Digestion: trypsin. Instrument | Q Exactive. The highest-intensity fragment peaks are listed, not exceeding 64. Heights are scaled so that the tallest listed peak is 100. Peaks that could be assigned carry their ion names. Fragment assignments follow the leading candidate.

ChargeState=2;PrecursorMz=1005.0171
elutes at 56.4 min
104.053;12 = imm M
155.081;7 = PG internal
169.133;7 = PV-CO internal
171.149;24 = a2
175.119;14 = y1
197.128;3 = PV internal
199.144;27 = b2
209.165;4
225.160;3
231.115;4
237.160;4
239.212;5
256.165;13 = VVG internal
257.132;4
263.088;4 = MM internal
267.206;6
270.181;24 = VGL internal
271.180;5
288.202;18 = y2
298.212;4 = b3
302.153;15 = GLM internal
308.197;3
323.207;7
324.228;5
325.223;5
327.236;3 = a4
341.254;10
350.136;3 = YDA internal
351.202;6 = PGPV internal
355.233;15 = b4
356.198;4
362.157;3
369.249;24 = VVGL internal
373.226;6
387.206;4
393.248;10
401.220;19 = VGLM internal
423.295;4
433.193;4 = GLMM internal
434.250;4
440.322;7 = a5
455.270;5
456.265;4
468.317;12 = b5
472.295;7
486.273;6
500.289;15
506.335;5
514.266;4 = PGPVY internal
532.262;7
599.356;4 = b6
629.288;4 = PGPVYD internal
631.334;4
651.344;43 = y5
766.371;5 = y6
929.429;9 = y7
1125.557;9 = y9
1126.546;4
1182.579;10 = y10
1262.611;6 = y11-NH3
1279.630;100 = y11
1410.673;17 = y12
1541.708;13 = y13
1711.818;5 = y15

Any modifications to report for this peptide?
No.

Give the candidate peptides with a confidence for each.
VVVGLMMPGPVYDAYELR [0.99]

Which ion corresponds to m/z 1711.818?
The identity of the m/z 1711.818 peak is y15: the last 15 residues (GLMMPGPVYDAYELR), charge 1+.